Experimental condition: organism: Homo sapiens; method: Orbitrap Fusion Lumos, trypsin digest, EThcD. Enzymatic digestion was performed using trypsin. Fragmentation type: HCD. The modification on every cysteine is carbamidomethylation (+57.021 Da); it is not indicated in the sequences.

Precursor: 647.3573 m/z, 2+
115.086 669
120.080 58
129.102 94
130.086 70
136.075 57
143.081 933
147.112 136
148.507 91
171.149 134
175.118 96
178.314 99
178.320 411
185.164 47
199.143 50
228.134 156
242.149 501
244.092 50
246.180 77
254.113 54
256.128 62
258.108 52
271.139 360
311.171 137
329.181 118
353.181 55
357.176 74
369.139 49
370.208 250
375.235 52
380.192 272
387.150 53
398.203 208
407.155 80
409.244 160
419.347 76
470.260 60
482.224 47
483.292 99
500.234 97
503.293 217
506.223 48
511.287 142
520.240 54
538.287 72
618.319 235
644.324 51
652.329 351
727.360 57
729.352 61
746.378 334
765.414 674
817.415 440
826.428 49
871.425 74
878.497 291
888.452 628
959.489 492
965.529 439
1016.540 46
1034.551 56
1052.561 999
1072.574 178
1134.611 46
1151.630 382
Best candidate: (carb)-VVSSILNEYVK [0.85]
Mods: carbamylation on the N-terminus
Theoretical neutral mass: 1292.6976 Da
Intensity explained: 57%
Order not shown by the fragments: none
Peak labels: y1 = 147.112, y2 = 246.180, y3 = 409.244, y4 = 538.287, y5 = 652.329, y6 = 765.414, y7 = 878.497, y8 = 965.529, y9 = 1052.561, y10 = 1151.630, b1 = 143.081, b2 = 242.149, b3 = 329.181, y1-H2O = 129.102, y1-NH3 = 130.086, y9-H2O = 1034.551, y10-NH3 = 1134.611, b3-H2O = 311.171, b4-H2O = 398.203, b5-H2O = 511.287, a1 = 115.086, int LN = 228.134, int NE = 244.092, int LNE = 357.176, int NEY = 407.155, int ILNE = 470.260, int NEYV = 506.223, int LNEY = 520.240, Y immonium = 136.075